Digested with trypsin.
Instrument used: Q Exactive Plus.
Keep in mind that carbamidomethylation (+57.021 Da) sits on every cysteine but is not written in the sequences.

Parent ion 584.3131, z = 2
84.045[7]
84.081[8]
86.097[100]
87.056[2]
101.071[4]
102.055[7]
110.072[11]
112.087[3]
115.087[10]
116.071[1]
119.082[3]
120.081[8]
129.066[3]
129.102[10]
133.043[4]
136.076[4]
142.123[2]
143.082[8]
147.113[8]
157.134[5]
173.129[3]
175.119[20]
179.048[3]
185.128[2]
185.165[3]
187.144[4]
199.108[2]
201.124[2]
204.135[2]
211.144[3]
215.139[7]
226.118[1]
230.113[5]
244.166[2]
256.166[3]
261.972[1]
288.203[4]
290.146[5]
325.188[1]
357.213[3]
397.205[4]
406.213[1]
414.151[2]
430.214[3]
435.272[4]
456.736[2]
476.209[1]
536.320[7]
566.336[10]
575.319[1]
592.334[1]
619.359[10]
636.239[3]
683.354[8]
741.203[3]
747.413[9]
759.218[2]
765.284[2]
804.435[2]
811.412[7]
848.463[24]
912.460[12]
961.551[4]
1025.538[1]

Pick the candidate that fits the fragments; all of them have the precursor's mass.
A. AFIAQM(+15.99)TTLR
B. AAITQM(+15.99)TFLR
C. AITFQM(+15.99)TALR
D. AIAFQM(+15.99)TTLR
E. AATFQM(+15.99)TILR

Result: B, AAITQM(+15.99)TFLR.

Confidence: 99%
Peak assignments: imm(Q-NH3) at 84.045 | imm(L/I) at 86.097 | imm(Q) at 101.071 | imm(R-NH3) at 112.087 | a2 at 115.087 | imm(F) at 120.081 | b2 at 143.082 | int AI-CO at 157.134 | y1 at 175.119 | int AI at 185.128 | int IT-CO at 187.144 | int IT at 215.139 | int TQ at 230.113 | b3 at 256.166 | y2 at 288.203 | b4 at 357.213 | y6-H2O 2+ at 397.205 | y6 2+ at 406.213 | y3 at 435.272 | y7 2+ at 456.736 | y4 at 536.320 | y5-CH4SO at 619.359 | y5 at 683.354 | y6-CH4SO at 747.413 | y6 at 811.412 | y7-CH4SO at 848.463 | y7 at 912.460 | y8-CH4SO at 961.551 | y8 at 1025.538